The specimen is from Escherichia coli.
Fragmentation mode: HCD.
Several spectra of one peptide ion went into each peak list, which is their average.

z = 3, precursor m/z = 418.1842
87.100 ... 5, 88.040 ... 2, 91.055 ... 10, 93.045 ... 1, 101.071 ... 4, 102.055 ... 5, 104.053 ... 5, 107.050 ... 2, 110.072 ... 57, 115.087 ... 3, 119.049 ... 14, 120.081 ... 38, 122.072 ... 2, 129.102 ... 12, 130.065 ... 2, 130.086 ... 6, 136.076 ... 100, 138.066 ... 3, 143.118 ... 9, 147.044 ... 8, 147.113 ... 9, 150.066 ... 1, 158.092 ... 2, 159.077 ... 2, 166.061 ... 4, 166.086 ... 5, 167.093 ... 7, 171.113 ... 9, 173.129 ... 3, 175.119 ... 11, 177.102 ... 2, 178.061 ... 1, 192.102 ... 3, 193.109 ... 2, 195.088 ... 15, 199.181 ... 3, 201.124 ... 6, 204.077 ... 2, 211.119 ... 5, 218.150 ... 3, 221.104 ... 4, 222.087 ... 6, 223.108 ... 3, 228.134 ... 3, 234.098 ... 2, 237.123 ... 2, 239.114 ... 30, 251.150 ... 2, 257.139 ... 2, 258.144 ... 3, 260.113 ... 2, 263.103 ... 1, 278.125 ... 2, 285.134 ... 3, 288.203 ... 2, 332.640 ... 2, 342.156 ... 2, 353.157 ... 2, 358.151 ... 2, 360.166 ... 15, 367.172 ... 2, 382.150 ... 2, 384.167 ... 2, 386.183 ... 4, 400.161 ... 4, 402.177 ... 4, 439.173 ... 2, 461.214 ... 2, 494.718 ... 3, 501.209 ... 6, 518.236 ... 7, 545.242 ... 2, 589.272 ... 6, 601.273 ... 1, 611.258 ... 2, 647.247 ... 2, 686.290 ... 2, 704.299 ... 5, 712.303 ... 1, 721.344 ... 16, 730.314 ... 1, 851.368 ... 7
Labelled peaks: 166.086 [y1 +F], 223.108 [y2 +G], 360.166 [y3 +H], 461.214 [y4 +T], 518.236 [y5 +G], 589.272 [y6 +A], 704.299 [y7 +D], 851.368 [y8 +F], 494.718 [y9^2 +H], 545.242 [y10^2 +T], 402.177 [b3 +YTH], 332.640 [b5^2 +FD], 342.156 [y3-H2O], 686.290 [y7-H2O], 384.167 [b3-H2O], 237.123 [a2], 159.077 [internal-GT], 167.093 [internal-HG-CO], 195.088 [internal-HG], 211.119 [internal-TH-CO], 221.104 [internal-TH-H2O], 239.114 [internal-TH], 257.139 [internal-HF-CO], 263.103 [internal-FD], 285.134 [internal-HF], 353.157 [internal-GTHG], 367.172 [internal-AGTH], 386.183 [internal-THF], 400.161 [internal-HFD], 501.209 [internal-THFD], 88.040 [imm(D)], 110.072 [imm(H)], 120.081 [imm(F)], 136.076 [imm(Y)]
Top hit: YTHFDAGTHGF
Est. probability: 99%
Other candidates: none found
PTMs: none
Theoretical neutral mass: 1251.5309 Da
Bond coverage: 10 of 10
From protein: UPF0304 protein YfbU (yfbU, P0A8W8)
Location: 117-127
Order not shown by the fragments: none